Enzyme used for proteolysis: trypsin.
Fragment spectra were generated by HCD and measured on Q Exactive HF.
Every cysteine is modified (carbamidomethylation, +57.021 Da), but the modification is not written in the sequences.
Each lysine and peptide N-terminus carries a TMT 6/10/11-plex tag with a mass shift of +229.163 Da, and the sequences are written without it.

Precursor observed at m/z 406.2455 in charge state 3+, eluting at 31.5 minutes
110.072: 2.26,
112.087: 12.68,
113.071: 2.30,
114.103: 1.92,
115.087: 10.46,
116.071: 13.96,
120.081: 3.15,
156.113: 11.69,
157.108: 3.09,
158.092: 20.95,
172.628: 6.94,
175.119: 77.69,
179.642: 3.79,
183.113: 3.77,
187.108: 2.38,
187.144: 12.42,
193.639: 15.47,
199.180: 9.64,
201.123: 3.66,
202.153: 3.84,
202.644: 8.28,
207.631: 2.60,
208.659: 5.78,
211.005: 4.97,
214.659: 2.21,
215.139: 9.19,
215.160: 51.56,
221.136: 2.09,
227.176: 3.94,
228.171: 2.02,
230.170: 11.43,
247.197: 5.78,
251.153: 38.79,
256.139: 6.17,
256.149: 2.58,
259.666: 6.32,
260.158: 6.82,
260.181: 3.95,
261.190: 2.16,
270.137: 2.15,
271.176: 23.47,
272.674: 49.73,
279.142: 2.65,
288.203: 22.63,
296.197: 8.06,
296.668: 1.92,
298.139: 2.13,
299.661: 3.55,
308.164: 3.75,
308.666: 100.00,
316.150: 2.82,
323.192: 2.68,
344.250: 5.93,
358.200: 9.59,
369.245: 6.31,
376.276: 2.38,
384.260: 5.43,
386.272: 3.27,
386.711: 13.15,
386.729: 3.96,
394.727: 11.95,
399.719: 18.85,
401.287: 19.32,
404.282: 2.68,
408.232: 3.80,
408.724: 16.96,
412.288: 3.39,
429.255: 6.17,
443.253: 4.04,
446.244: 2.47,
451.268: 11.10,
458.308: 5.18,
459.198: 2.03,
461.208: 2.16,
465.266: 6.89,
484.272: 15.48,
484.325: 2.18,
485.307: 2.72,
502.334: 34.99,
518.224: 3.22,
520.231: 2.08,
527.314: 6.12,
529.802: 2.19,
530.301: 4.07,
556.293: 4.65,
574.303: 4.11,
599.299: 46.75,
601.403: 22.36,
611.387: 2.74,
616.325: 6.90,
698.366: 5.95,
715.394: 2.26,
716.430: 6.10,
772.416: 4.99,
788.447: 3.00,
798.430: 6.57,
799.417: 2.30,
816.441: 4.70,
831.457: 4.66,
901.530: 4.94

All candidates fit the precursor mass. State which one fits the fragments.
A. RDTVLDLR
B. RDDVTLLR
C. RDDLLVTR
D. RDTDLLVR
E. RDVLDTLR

Candidate B: RDDVTLLR.

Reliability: very high, 99%
Ion assignments:
R-NH3 immonium: 112.087
y1-H2O+: 157.108
y1-NH3+: 158.092
y1+: 175.119
int. VT-H2O: 183.113
int. TL-CO: 187.144
b1++: 193.639
int. LL-CO: 199.180
int. VT: 201.123
int. TL: 215.139
int. LL: 227.176
intact tag: 230.170
b2++: 251.153
y2-NH3+: 271.176
y2+: 288.203
int. DVT-H2O: 298.139
b3-H2O++: 299.661
b3++: 308.666
int. DVT: 316.150
b4++: 358.200
y3-NH3+: 384.260
b1+: 386.272
b5-H2O++: 399.719
y3+: 401.287
b5++: 408.724
b6++: 465.266
b2-NH3+: 484.272
y4-H2O+: 484.325
y4-NH3+: 485.307
y4+: 502.334
b3-NH3+: 599.299
y5+: 601.403
b3+: 616.325
b4-NH3+: 698.366
b4+: 715.394
y6+: 716.430
a5+: 788.447
b5-H2O+: 798.430
b5-NH3+: 799.417
b5+: 816.441
y7+: 831.457